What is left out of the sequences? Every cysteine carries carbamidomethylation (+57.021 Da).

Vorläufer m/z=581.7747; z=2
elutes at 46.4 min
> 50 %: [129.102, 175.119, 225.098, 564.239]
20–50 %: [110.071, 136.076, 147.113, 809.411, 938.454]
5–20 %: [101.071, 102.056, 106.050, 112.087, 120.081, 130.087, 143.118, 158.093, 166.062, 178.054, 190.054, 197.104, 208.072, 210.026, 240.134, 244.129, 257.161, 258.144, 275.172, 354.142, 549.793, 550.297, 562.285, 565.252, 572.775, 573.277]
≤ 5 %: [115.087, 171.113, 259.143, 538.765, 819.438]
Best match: HSQ(deam)NLFCQK (75%) / HSQNLFCQK at M+1 (10%)
Deamidation and a 13C precursor both add about 1 Da.
Peak identities (best match): 564.239 b5-NH3 | 225.098 b2 | 129.102 y1-H2O | 938.454 y7 | 809.411 y6 | 110.071 Imm-H | 147.113 y1 | 258.144 y2-NH3 | 130.087 y1-NH3 | 565.252 y4-NH3 | 101.071 Imm-Q | 257.161 y2-H2O | 354.142 b3 | 197.104 a2 | 120.081 Imm-F | 275.172 y2 | 573.277 prec-H2O^2+i | 572.775 prec-H2O^2

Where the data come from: organism=Homo sapiens. Conditions of this sample: strain: primary erythroid progenitor (CFU-E) cells; material: whole cell lysate; clinical group: healthy donor; treatment: unstimulated, growth factor deprived; method: label-free LC-MS/MS, Q Exactive. Ion dissociation was performed by HCD.